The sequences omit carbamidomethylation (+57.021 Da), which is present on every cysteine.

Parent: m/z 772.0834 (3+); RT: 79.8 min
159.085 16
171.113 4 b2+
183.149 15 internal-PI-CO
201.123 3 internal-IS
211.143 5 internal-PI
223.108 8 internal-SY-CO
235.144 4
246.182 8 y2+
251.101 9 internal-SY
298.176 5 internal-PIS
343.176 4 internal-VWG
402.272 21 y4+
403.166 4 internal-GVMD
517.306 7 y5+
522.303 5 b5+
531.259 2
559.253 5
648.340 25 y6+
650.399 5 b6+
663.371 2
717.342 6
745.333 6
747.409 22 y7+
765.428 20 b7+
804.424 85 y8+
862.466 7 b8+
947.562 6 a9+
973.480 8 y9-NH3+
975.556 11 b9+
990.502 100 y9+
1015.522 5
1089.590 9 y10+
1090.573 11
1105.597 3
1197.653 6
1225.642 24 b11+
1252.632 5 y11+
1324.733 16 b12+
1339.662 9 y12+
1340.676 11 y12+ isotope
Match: IGITHKDPISYVWGVMDGVVK, almost certain
Protein match: Phenol 2-monooxygenase (SMACR_06784, A0A8S8ZNQ0)
Residues the ladder does not order: I1-G2, I3-H5, G18-V19, V20-K21

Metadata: Biological source: Sordaria macrospora. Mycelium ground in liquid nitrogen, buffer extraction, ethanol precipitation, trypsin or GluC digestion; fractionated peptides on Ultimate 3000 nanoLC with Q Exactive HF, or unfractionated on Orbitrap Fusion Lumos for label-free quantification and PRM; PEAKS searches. Sample conditions: strain: R19027 (wild type); genotype: wild type; genome: PRJNA391581; material: mycelium; time: 7 days; medium: BMM liquid medium; method: trypsin digestion, pH 8. Digestion: trypsin.